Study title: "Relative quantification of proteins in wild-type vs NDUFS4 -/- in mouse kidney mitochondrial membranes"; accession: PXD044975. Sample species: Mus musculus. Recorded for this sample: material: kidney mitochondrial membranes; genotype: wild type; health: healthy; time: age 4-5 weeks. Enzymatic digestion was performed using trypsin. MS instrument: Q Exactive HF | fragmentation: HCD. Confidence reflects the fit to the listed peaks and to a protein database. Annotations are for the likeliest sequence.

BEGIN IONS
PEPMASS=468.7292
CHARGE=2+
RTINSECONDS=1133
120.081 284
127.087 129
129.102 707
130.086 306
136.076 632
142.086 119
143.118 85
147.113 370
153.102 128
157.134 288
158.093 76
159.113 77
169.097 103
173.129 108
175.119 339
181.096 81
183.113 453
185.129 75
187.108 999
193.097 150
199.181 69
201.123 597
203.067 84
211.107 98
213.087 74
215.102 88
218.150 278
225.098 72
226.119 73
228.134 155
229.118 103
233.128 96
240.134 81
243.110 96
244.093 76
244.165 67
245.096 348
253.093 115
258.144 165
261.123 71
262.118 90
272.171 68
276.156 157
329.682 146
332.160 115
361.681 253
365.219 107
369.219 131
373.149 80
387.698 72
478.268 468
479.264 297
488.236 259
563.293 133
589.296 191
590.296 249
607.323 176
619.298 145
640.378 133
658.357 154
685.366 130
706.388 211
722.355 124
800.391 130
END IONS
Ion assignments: 147.113 = y1+ | 218.150 = y2+ | 478.268 = y4+ | 722.355 = y6+ | 361.681 = y6++ | 215.102 = b2+ | 129.102 = y1-H2O+ | 130.086 = y1-NH3+ | 201.123 = y2-NH3+ | 658.357 = y6-CH4SO+ | 329.682 = y6-CH4SO++ | 187.108 = a2+ | 332.160 = internal PYA | 136.076 = immonium Y
First choice: DVPM(ox)PYAK [0.98]
PTMs: oxidation on M4 | Chemical formula: C42H65N9O13S | Precursor mass error: +1.7 ppm | Share of listed intensity explained: 42% | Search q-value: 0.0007 | Protein's organism: Mus musculus | Measured neutral mass: 935.444 Da | Termini: one end was not made by the enzyme